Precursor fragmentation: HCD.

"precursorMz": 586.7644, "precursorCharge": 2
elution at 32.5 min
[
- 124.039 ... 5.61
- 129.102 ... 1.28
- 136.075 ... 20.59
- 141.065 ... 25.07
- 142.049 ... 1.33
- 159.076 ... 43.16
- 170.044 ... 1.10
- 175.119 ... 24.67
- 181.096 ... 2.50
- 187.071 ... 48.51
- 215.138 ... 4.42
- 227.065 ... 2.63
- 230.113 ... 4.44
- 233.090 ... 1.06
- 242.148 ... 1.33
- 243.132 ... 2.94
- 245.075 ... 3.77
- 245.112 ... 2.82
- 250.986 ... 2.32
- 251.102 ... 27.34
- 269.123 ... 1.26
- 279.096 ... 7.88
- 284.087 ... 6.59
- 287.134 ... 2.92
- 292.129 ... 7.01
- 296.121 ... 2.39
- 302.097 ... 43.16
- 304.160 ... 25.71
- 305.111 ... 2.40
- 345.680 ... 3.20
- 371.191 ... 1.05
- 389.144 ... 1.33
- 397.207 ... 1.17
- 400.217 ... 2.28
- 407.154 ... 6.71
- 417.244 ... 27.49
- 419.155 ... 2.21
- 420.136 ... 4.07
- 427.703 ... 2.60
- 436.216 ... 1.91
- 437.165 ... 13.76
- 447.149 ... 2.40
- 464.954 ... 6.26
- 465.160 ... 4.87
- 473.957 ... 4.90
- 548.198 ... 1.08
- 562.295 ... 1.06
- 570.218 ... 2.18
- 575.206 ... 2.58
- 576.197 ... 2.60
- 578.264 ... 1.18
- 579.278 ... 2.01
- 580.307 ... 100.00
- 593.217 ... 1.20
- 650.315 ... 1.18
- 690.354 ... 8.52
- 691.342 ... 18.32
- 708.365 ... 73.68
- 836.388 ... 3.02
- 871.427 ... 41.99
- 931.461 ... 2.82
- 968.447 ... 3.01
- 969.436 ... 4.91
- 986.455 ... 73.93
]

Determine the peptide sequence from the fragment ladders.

The precursor, m/z 586.7644 with charge state 2+, has neutral mass 1171.514 Da.

y ladder from the C-terminus, baseline water + proton = 19.018:
y1 175.119: +156.101 = R
y2 304.160: +129.041 = E
y3 417.244: +113.084 = L/I
y4 580.307: +163.063 = Y
y5 708.365: +128.058 = Q
y6 871.427: +163.062 = Y
y7 986.455: +115.028 = D
From the last y ion to the intact peptide (MH+): 186.07 = tentatively W, or A + D, or E + G, order unknown

The b ions, taken from the N-terminus, build up from a proton (1.007):
b 187.071: +186.064 = tentatively W, or A + D, or E + G, order unknown
b 302.097: +115.026 = D
b 465.160: +163.063 = Y
b 593.217: +128.057 = Q

The steps fix <186.064>DYQYLER, where a mass stands for residues that they leave open. Read L as L or I.

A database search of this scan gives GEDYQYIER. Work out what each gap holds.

Gap 186.064 -> GE (186.064)
Peptide mass: 1171.515 Da (calculated).

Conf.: 99%
Matched peaks: {"175.119": "y1 +R", "304.160": "y2 +E", "417.244": "y3 +I", "580.307": "y4 +Y", "708.365": "y5 +Q", "871.427": "y6 +Y", "436.216": "y6^2+", "986.455": "y7 +D", "187.071": "b2 +GE", "302.097": "b3 +D", "465.160": "b4 +Y", "593.217": "b5 +Q", "287.134": "y2-17", "400.217": "y3-17", "562.295": "y4-18", "690.354": "y5-18", "691.342": "y5-17", "345.680": "y5-18^2+", "427.703": "y6-17^2+", "968.447": "y7-18", "969.436": "y7-17", "284.087": "b3-18", "447.149": "b4-18", "575.206": "b5-18", "576.197": "b5-17", "159.076": "a2", "437.165": "a4", "215.138": "internal-IE-28", "227.065": "internal-ED-18", "243.132": "internal-IE", "245.075": "internal-ED", "251.102": "internal-DY-28", "279.096": "internal-DY", "292.129": "internal-YQ", "407.154": "internal-DYQ", "570.218": "internal-DYQY", "136.075": "Y immonium"}